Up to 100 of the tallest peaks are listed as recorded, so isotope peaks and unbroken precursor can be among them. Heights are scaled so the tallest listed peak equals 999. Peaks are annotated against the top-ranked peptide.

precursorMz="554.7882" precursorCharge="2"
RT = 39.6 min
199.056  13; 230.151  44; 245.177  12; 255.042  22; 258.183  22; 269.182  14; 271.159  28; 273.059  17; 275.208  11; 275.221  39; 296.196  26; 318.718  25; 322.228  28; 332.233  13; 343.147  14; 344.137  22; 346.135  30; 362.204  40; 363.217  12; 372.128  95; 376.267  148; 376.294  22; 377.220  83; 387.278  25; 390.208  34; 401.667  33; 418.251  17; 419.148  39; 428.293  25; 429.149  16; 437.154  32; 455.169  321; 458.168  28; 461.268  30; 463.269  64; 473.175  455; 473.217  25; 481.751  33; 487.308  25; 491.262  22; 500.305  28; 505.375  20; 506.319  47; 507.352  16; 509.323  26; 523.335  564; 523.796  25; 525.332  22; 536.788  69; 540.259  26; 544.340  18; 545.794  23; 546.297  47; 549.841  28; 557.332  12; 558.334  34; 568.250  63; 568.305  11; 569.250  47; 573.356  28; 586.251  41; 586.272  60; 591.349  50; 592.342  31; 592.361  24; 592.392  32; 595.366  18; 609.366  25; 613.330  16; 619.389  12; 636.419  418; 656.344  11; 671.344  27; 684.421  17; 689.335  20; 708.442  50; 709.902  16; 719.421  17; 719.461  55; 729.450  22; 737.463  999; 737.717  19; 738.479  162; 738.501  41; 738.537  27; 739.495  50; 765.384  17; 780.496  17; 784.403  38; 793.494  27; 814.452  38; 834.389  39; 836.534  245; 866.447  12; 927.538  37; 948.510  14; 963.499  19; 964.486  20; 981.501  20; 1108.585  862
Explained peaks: [(275.21, "y2 +KK"), (376.27, "y3 +T"), (523.34, "y4 +F"), (636.42, "y5 +L"), (737.46, "y6 +T"), (836.53, "y7 +V"), (273.06, "b2 +C[Pyro-carbamidomethyl]E"), (372.13, "b3 +V"), (473.18, "b4 +T"), (586.25, "b5 +L"), (834.39, "b7 +FT"), (481.75, "b8²⁺ +K"), (258.18, "y2-NH3"), (619.39, "y5-NH3"), (719.46, "y6-H2O"), (255.04, "b2-H2O"), (455.17, "b4-H2O"), (568.25, "b5-H2O"), (473.22, "b8-NH3²⁺"), (344.14, "a3"), (545.79, "parent-H2O²⁺"), (1108.59, "parent"), (377.22, "int. FTK"), (569.25, "b5-H2O 13C")]
Hits:
1. C[Pyro-carbamidomethyl]EVTLFTKK: 70%
Measured neutral mass: 1107.562 Da

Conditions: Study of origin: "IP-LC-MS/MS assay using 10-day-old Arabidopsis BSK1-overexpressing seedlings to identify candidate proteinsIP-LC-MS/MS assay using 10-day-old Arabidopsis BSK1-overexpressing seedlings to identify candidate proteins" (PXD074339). Sample origin: Arabidopsis thaliana. Sample conditions: material: seedlings; time: 10 days; extract: anti-GFP immunoprecipitation. The enzyme used for digestion was trypsin. The peptide ions were fragmented by CID; the mass spectrometer was timsTOF Pro.